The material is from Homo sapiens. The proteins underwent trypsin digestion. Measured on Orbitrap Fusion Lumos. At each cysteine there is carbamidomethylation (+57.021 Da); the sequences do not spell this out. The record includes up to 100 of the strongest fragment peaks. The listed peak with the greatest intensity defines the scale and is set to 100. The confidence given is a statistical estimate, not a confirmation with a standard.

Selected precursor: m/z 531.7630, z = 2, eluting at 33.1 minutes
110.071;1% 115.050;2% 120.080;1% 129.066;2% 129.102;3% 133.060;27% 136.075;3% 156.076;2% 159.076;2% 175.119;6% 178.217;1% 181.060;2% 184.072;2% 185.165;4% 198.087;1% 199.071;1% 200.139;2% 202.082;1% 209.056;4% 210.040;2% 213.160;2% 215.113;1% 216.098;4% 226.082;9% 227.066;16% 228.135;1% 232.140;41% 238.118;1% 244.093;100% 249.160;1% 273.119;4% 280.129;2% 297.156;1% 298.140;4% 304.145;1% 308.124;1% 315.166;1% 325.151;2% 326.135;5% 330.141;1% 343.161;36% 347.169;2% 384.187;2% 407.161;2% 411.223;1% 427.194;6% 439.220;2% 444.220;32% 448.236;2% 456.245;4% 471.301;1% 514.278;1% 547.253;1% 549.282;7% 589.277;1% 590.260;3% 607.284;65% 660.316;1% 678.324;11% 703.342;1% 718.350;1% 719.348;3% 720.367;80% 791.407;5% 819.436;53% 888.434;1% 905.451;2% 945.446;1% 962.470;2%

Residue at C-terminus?
It is arginine (R).

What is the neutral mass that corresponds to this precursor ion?
1061.511 Da, which is the difference m/z − 1.00728 multiplied by 2.

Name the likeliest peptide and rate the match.
DQVIYPDGR (0.99)

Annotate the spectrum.
y_1 175.119 | y_2 232.140 | y_3 347.169 | y_4 444.220 | y_5 607.284 | y_5 2+ 304.145 | y_6 720.367 | y_7 819.436 | b_2 244.093 | b_3 343.161 | b_4 456.245 | y_2-NH3 215.113 | y_3-NH3 330.141 | y_4-NH3 427.194 | y_5-H2O 589.277 | y_5-NH3 590.260 | y_6-NH3 703.342 | b_2-H2O 226.082 | b_2-NH3 227.066 | b_3-H2O 325.151 | b_3-NH3 326.135 | b_4-NH3 439.220 | a_2 216.098 | a_3 315.166 | internal VI-CO 185.165 | internal QV-CO 200.139 | internal VI 213.160 | internal QV 228.135 | Y immonium 136.075

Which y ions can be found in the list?
y1, y2, y3, y4, y5, y6 and y7.

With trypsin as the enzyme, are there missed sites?
The peptide contains none.

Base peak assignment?
m/z 244.093 corresponds to b_2, i.e. the first 2 residues (DQ), charge 1+.

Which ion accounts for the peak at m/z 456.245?
mz=456.245; ion=b_4; description=the first 4 residues (DQVI), charge 1+